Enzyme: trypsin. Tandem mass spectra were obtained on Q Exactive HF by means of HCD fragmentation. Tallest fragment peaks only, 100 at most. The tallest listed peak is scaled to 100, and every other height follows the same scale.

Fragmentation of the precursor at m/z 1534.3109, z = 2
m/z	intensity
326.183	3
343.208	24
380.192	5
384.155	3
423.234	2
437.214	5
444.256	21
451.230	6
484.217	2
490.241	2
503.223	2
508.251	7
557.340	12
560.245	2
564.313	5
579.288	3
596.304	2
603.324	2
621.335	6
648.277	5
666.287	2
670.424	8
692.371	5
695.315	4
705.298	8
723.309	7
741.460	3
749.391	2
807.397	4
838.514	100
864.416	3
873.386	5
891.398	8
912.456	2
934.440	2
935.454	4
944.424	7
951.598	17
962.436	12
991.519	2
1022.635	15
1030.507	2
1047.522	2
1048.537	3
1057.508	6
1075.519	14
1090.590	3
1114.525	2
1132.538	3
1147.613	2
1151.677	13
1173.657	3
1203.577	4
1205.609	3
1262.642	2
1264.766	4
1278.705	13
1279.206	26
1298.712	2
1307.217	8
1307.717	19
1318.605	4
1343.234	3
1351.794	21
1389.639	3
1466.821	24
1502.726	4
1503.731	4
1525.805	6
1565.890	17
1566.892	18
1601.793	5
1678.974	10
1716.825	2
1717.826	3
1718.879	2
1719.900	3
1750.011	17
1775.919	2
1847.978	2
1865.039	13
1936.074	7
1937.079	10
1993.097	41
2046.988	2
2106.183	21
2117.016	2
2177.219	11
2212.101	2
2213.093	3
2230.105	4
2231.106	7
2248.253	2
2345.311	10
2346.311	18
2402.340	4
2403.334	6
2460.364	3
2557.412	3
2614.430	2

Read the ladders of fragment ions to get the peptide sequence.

Charge 2+ and m/z 1534.3109 put the neutral mass of the precursor at 3066.607 Da.

y series, C-terminal end first, starting from the mass of water plus a proton (19.018):
y ion 343.208: +324.190 = a gap, not read here
y ion 444.256: +101.048 = T
y ion 557.340: +113.084 = L/I
y ion 670.424: +113.084 = L/I
y ion 741.460: +71.036 = A
y ion 838.514: +97.054 = P
y ion 951.598: +113.084 = L/I
y ion 1022.635: +71.037 = A
y ion 1151.677: +129.042 = E
y ion 1264.766: +113.089 = L/I
y ion 1351.794: +87.028 = S
y ion 1466.821: +115.027 = D
y ion 1565.890: +99.069 = V
y ion 1678.974: +113.084 = L/I
y ion 1750.011: +71.037 = A
y ion 1865.039: +115.028 = D
y ion 1936.074: +71.035 = A
y ion 1993.097: +57.023 = G
y ion 2106.183: +113.086 = L/I
y ion 2177.219: +71.036 = A
y ion 2248.253: +71.034 = A
y ion 2345.311: +97.058 = P
y ion 2402.340: +57.029 = G
Delta (MH+ - last y): 665.27 = a gap, not read here

b series, reading in from the N-terminus, initial value a proton (1.007):
b ion 384.155: +383.148 = a gap, not read here
b ion 666.287: +282.132 = a gap, not read here
b ion 723.309: +57.022 = G
b ion 891.398: +168.089 = a gap (could be A + P, in either order)
b ion 962.436: +71.038 = A
b ion 1075.519: +113.083 = L/I
b ion 1132.538: +57.019 = G
b ion 1203.577: +71.039 = A
b ion 1318.605: +115.028 = D
b ion 1389.639: +71.034 = A
b ion 1502.726: +113.087 = L/I
b ion 1601.793: +99.067 = V
b ion 1716.825: +115.032 = D
b ion 2117.016: +400.191 = a gap, not read here
b ion 2230.105: +113.089 = L/I

Putting the steps together: [383.148 Da][282.132 Da]GPAALGADALVDSLEALPALLT[324.190 Da]. This is not a full sequence. L is written for L/I.

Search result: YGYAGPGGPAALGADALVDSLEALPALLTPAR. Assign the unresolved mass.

383.148: YGY, 383.148 by calculation
282.132: AGPG, 282.133 by calculation
324.190: PAR, 324.191 by calculation
Its calculated mass is 3066.603 Da, and the precursor gives 3066.607.

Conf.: 98%
Assignments: 343.208: y3; 444.256: y4; 557.340: y5; 670.424: y6; 741.460: y7; 838.514: y8; 951.598: y9; 1022.635: y10; 1151.677: y11; 1264.766: y12; 1351.794: y13; 1466.821: y14; 1565.890: y15; 1678.974: y16; 1750.011: y17; 1865.039: y18; 1936.074: y19; 1993.097: y20; 2106.183: y21; 2177.219: y22; 2248.253: y23; 2345.311: y24; 2402.340: y25; 1278.705: y27^2; 1307.217: y28^2; 384.155: b3; 666.287: b7; 723.309: b8; 891.398: b10; 962.436: b11; 1075.519: b12; 1132.538: b13; 1203.577: b14; 1318.605: b15; 1389.639: b16; 1502.726: b17; 1601.793: b18; 1716.825: b19; 2117.016: b23; 2230.105: b24; 326.183: y3-NH3; 1298.712: y28-NH3^2; 648.277: b7-H2O; 705.298: b8-H2O; 873.386: b10-H2O; 944.424: b11-H2O; 1057.508: b12-H2O; 1114.525: b13-H2O; 2212.101: b24-H2O; 695.315: a8; 934.440: a11; 1047.522: a12; 1525.805: precursor-NH3^2; 380.192: internal PGGPA; 451.230: internal PGGPAA; 1279.206: y27^2 M+1; 1307.717: y28^2 M+1; 1503.731: b17 M+1; 1566.892: y15 M+1; 1717.826: b19 M+1; 1937.079: y19 M+1; 2213.093: b24-H2O M+1; 2231.106: b24 M+1; 2346.311: y24 M+1; 2403.334: y25 M+1